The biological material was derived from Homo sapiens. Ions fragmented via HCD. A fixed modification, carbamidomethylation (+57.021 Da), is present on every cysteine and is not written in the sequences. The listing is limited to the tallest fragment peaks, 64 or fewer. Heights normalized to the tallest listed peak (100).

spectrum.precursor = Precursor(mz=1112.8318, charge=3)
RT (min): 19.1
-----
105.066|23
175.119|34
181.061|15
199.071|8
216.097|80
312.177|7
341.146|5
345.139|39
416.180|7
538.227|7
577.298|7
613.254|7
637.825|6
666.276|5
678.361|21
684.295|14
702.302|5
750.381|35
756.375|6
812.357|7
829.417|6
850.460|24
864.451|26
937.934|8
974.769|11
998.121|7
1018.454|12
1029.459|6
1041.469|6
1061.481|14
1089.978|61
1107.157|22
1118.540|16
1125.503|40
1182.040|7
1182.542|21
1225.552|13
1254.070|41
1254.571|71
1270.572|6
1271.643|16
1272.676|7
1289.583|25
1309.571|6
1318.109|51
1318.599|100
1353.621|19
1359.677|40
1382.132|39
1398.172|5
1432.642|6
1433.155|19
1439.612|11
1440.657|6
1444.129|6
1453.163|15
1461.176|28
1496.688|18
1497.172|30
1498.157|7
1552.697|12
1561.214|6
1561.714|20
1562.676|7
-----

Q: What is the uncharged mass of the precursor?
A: Neutral mass: 3335.474 Da; formula: (m/z − 1.00728) × 3.

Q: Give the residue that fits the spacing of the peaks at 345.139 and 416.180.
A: The interval measures 71.041 and matches alanine (A), residue mass 71.037.

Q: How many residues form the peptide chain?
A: Residues: 36.

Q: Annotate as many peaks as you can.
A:
- y1, 175.119
- y2, 312.177
- y8, 756.375
- y12, 1118.540
- y13^2, 637.825
- y15^2, 750.381
- y17^2, 829.417
- y19^2, 937.934
- y21^2, 1061.481
- y22^2, 1089.978
- y23^2, 1125.503
- y24^2, 1182.040
- y25^2, 1225.552
- y26^2, 1254.070
- y27^2, 1289.583
- y28^2, 1318.109
- y29^2, 1353.621
- y30^2, 1382.132
- y31^2, 1432.642
- y32^2, 1461.176
- y33^2, 1496.688
- y33^3, 998.121
- y34^2, 1561.214
- b2, 216.097
- b3, 345.139
- b4, 416.180
- b8, 702.302
- y28-NH3^2, 1309.571
- y34-NH3^2, 1552.697
- b2-NH3, 199.071
- b7-H2O, 613.254
- b8-H2O, 684.295
- b10-H2O, 812.357
- precursor-NH3^3, 1107.157
- y26^2 iso1, 1254.571
- y28^2 iso1, 1318.599
- y31^2 iso1, 1433.155
- y34^2 iso1, 1561.714

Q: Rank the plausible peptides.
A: SQEAGTGAGAGSLAGSCGCGTPQRPGAHGSSAAAHR
Estimated confidence: 99%